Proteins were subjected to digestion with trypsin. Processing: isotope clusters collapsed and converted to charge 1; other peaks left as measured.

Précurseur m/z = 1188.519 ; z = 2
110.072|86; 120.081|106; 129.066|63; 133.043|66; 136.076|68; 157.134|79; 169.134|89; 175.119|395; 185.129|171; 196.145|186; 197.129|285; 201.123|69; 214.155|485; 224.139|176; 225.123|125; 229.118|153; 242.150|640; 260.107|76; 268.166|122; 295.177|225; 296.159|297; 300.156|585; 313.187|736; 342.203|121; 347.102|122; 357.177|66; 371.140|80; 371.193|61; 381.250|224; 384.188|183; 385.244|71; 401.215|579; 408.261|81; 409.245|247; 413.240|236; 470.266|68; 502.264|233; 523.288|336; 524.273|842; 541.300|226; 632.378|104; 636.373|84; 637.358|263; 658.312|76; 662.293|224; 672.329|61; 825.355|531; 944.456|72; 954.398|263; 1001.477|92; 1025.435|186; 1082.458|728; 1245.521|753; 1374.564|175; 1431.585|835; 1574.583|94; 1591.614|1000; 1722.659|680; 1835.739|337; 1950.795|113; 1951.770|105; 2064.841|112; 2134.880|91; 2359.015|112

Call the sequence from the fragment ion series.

With m/z 1188.519 and charge 2+, the precursor has a neutral mass of 2375.023 Da.

Here is the y series, read from the C-terminus and starting from water plus a proton (19.018):
y1 175.119: +156.101 = R
y3 401.215: +226.096 = a gap that may be E + P (this step gives no order)
y4 502.264: +101.049 = T
y5 662.293: +160.029 = C(+57.02)
y6 825.355: +163.062 = Y
y7 954.398: +129.043 = E
y8 1025.435: +71.037 = A
y9 1082.458: +57.023 = G
y10 1245.521: +163.063 = Y
y11 1374.564: +129.043 = E
y12 1431.585: +57.021 = G
y13 1591.614: +160.029 = C(+57.02)
y14 1722.659: +131.045 = M
y15 1835.739: +113.080 = L/I
y(n) 2134.880: +299.141 = a stretch that the mass alone does not identify
Difference between MH+ and the last y ion: 241.15 = a gap that may be L/I + Q (this step gives no order)

Take a proton (1.007) as the start and read the b series from the N-terminus:
b2 242.150: +241.143 = a gap that may be L/I + Q (this step gives no order)
b3 313.187: +71.037 = A
b5 541.300: +228.113 = a gap that may be D + L/I, or E + V, or M + P (this step gives no order)

Combined: [241.143]A[228.113]LMC[Carbamidomethyl]GEYGAEYC[Carbamidomethyl]T[226.096]R. These steps give only the mass of each gap. Leu and Ile weigh the same, so both are written L.

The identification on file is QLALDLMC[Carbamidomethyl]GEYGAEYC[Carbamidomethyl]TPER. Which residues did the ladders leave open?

Gap 241.143 -> QL (241.143)
Gap 228.113 -> LD (228.111)
Gap 226.096 -> PE (226.095)
Total: 2375.023 Da calculated, 2375.023 Da from the precursor.

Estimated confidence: confident, 99%
Fragment ions: 175.119: y1 | 401.215: y3 | 502.264: y4 | 662.293: y5 | 825.355: y6 | 954.398: y7 | 1025.435: y8 | 1082.458: y9 | 1245.521: y10 | 1374.564: y11 | 1431.585: y12 | 1591.614: y13 | 1722.659: y14 | 1835.739: y15 | 2134.880: y18 | 242.150: b2 | 313.187: b3 | 541.300: b5 | 384.188: y3-17 | 1574.583: y13-17 | 224.139: b2-18 | 225.123: b2-17 | 295.177: b3-18 | 296.159: b3-17 | 408.261: b4-18 | 409.245: b4-17 | 523.288: b5-18 | 524.273: b5-17 | 636.373: b6-18 | 637.358: b6-17 | 214.155: a2 | 129.066: int. GA | 157.134: int. LA-28 | 185.129: int. LA | 201.123: int. LD-28 | 229.118: int. LD | 300.156: int. ALD | 342.203: int. LDL | 347.102: int. C[Carbamidomethyl]GE | 413.240: int. LALD | 133.043: immonium C(cam) | 136.076: immonium Y